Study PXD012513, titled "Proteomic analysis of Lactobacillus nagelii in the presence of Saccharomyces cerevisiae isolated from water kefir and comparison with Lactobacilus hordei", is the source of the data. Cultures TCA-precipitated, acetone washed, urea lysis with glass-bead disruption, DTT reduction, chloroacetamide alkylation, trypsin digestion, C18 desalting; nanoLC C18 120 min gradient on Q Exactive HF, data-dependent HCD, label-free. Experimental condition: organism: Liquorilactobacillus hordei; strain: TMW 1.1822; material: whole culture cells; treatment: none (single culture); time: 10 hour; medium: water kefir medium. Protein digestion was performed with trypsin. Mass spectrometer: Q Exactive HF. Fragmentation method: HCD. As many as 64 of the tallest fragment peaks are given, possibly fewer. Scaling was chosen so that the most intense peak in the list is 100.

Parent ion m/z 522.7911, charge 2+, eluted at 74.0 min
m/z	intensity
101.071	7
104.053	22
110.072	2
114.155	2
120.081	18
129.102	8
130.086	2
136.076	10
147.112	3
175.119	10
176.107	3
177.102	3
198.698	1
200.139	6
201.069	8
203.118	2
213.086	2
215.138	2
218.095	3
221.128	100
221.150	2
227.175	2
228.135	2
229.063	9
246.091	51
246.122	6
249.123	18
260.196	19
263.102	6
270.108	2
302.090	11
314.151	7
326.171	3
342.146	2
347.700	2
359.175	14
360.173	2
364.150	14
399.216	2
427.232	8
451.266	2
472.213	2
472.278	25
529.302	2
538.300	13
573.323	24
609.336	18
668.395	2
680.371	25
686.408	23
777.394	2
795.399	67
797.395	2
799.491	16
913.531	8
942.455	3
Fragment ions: {"147.112": "y1 +K", "260.196": "y2 +I", "472.278": "y4 +PD", "573.323": "y5 +T", "686.408": "y6 +I", "799.491": "y7 +I", "913.531": "y8 +N", "246.091": "b2 +MN", "359.175": "b3 +I", "129.102": "y1-H2O", "130.086": "y1-NH3", "668.395": "y6-H2O", "229.063": "b2-NH3", "342.146": "b3-NH3", "218.095": "a2", "326.171": "internal-PDI", "104.053": "imm. M"}
What it could be:
#1 MNIITPDIK (confidence 0.99)
Error: -0.8 ppm
Matched intensity: 37%
Bonds covered: 7 of 8
Species: Liquorilactobacillus hordei
Residues the ladder does not order: P6-D7